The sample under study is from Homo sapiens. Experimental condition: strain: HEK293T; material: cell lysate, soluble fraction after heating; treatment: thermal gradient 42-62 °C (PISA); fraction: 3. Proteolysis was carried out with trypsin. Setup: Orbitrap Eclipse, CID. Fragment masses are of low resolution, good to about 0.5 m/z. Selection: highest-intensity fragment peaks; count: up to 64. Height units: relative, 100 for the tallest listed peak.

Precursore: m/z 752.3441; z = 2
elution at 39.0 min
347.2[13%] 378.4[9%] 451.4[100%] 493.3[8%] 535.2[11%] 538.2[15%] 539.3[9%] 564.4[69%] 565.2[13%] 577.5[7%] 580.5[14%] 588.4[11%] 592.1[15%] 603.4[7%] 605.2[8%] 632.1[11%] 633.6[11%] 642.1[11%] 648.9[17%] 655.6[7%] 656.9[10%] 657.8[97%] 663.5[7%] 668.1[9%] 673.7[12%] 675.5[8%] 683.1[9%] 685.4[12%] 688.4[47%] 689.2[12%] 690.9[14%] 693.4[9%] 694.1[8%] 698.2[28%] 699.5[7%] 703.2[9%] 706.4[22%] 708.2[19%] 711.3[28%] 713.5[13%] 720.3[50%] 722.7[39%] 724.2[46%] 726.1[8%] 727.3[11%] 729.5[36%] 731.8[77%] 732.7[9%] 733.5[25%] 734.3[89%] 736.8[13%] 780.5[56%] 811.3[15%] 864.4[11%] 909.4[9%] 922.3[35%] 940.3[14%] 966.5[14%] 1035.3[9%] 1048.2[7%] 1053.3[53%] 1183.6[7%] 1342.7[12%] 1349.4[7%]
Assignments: 451.4 [y1 +K(tmtpro)] | 564.4 [y2 +L] | 693.4 [y3 +E] | 780.5 [y4 +S] | 909.4 [y5 +E] | 966.5 [y6 +G] | 1183.6 [y8 +GC(cam)] | 657.8 [y9^2 +M] | 538.2 [b4] | 724.2 [b6 +GE] | 811.3 [b7 +S] | 940.3 [b8 +E] | 1053.3 [b9 +L] | 675.5 [y3-H2O] | 922.3 [b8-H2O] | 1035.3 [b9-H2O] | 565.2 [y2 iso1]
Match: (ac)-M(ox)MGC(cam)GESELK(tmtpro)
Match confidence: 80%
Close rivals: (ac)-MM(ox)GC(cam)GESELK(tmtpro) (prob. 15%)
Species: Homo sapiens | Measured neutral mass: 1502.674 Da